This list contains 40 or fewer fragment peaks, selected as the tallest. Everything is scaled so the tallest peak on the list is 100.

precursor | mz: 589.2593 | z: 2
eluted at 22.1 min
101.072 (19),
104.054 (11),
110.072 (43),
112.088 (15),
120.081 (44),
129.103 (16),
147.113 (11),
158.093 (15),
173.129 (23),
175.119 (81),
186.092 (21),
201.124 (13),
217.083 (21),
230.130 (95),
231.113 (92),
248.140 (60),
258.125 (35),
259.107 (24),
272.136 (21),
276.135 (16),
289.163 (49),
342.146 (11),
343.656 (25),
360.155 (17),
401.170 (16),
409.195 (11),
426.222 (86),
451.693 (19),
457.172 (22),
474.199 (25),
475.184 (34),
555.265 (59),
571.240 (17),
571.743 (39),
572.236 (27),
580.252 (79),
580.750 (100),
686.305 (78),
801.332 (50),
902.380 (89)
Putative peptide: QFTDMEHNR (prob. 99%)
Intensity explained: 75%
Cleavages seen: 7 of 8
Source protein: Fatty acid synthase (FASN, P49327)
Order taken from the database: Q1-F2
Interpreted peaks: 101.072 = a1; 104.054 = M immonium; 110.072 = H immonium; 112.088 = R-NH3 immonium; 120.081 = F immonium; 158.093 = y1-NH3; 175.119 = y1; 217.083 = int TD; 248.140 = a2; 258.125 = b2-H2O; 259.107 = b2-NH3; 272.136 = y2-NH3; 276.135 = b2; 289.163 = y2; 343.656 = y5(2+); 360.155 = b3-NH3; 401.170 = y6(2+); 409.195 = y3-NH3; 426.222 = y3; 451.693 = y7(2+); 474.199 = b4-H2O; 475.184 = b4-NH3; 555.265 = y4; 580.252 = prec-H2O(2+); 580.750 = prec-NH3(2+); 686.305 = y5; 801.332 = y6; 902.380 = y7

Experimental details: Source organism: Homo sapiens. Experimental condition: method: Q Exactive, LC-MS/MS. Spectra were acquired by HCD fragmentation.